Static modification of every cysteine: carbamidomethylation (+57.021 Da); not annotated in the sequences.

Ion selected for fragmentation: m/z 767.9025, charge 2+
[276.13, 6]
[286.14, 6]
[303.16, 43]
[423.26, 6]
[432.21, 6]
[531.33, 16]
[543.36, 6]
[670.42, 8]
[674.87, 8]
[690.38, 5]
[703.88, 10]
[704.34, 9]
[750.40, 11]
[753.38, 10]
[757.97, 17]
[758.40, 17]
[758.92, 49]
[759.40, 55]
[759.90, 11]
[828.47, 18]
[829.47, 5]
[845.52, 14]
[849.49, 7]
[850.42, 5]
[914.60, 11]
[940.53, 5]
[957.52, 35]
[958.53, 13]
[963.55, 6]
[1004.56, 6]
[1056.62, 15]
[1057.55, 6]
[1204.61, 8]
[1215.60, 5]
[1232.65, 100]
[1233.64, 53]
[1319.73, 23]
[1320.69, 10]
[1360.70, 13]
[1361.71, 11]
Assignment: VSFQVESARVEQR
Confidence: near certain
Other contenders: nothing close
Modified residues: none; Monoisotopic mass: 1533.7900 Da; Precursor error: +0.3 ppm; Bonds covered: 7 of 12; From protein: DNA-directed RNA polymerase subunit alpha (rpoA, A0A1E7YTV7); Taxon: Acidithiobacillus caldus; Observed mass: 1533.790 Da
What each peak is: {"y(2)-NH3": 286.14, "y(2)": 303.16, "y(7) 2+": 423.26, "y(3)": 432.21, "y(4)": 531.33, "b(5)-H2O": 543.36, "y(5)-NH3": 670.42, "y(11) 2+": 674.87, "b(6)": 690.38, "y(6)": 758.40, "precursor-H2O 2+": 758.92, "y(7)-NH3": 828.47, "y(7)-NH3 isotope": 829.47, "y(7)": 845.52, "y(8)-NH3": 957.52, "y(8)-NH3 isotope": 958.53, "b(9)": 1004.56, "y(9)-NH3": 1056.62, "y(9)-NH3 isotope": 1057.55, "a(11)": 1204.61, "b(11)-NH3": 1215.60, "b(11)": 1232.65, "b(11) isotope": 1233.64, "b(12)": 1360.70, "b(12) isotope": 1361.71}

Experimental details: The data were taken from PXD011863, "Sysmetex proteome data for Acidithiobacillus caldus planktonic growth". The material is from Acidithiobacillus caldus. Sample details: material: planktonic cells. The peptides come from proteins digested with trypsin. Instrument for these spectra: LTQ Orbitrap Elite. Low-resolution MS/MS; allow 0.5 m/z on fragment masses.